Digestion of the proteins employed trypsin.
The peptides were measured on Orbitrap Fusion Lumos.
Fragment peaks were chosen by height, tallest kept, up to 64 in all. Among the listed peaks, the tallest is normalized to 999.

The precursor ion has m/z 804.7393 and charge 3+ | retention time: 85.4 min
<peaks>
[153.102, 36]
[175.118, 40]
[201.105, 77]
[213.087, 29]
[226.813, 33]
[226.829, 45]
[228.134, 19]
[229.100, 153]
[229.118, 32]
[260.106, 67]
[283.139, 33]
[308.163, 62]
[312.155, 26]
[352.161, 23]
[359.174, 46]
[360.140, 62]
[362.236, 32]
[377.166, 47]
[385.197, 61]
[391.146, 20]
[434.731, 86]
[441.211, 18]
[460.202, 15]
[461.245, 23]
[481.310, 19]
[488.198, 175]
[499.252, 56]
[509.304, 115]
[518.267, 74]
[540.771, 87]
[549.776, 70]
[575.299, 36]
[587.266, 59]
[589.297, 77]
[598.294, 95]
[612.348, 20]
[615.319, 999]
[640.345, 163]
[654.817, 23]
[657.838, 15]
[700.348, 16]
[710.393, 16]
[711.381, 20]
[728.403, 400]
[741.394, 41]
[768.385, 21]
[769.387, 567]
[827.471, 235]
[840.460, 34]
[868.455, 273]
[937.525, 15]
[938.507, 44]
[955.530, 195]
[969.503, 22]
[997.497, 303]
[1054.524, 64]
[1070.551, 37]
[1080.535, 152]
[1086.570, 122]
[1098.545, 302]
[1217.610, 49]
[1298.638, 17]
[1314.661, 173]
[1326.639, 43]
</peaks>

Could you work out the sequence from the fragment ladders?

The 3+ precursor at m/z 804.7393 corresponds to a neutral mass of 2411.196 Da.

Beginning at water plus a proton (19.018), read the y ions from the C-terminus:
y1 175.118: +156.100 = R
y ion 461.245: +286.127 = a stretch of undetermined residues
y ion 518.267: +57.022 = G
y ion 615.319: +97.052 = P
y ion 728.403: +113.084 = L/I
y ion 827.471: +99.068 = V
y ion 955.530: +128.059 = Q
y ion 1086.570: +131.040 = M
y ion 1217.610: +131.040 = M
y ion 1314.661: +97.051 = P
Intact peptide (MH+) less the final y ion: 1097.54 = a stretch of undetermined residues

b ions in order from the N-terminus, measured from a proton (1.007):
b1 362.236: +361.229 = G with the terminal +304.21
b2 509.304: +147.068 = F
b3 640.345: +131.041 = M
b4 769.387: +129.042 = E
b5 868.455: +99.068 = V
b6 997.497: +129.042 = E
b7 1098.545: +101.048 = T
b9 1326.639: +228.094 = a gap that fits D + L/I, or E + V, or M + P, or N + N (order open)

Partial sequence: [TMTpro]-GFMEVETPMMQVLPG{286.127}R. I and L are not distinguished.

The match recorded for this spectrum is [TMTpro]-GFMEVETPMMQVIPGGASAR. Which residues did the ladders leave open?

GASA weighs 286.128, for the gap of 286.127.
Peptide mass: 2411.197 Da (calculated).

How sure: high, 99%
Peak assignments:
mz,ion
175.118,y1
201.105,internal-PM-CO
228.134,internal-QV
229.100,internal-PM
229.118,internal-EV
260.106,internal-MQ
283.139,internal-PGGA
308.163,y7²⁺
359.174,internal-MQV
360.140,internal-PMM
362.236,b1
391.146,internal-MMQ
441.211,internal-PGGASA
461.245,y5
481.310,a2
488.198,internal-PMMQ
509.304,b2
518.267,y6
587.266,internal-PMMQV
598.294,y7-NH3
612.348,a3
615.319,y7
640.345,b3
657.838,y13²⁺
700.348,internal-PMMQVI
710.393,y8-H2O
711.381,y8-NH3
728.403,y8
741.394,a4
769.387,b4
827.471,y9
840.460,a5
868.455,b5
937.525,y10-H2O
938.507,y10-NH3
955.530,y10
969.503,a6
997.497,b6
1070.551,a7
1080.535,b7-H2O
1086.570,y11
1098.545,b7
1217.610,y12
1298.638,a9
1314.661,y13
1326.639,b9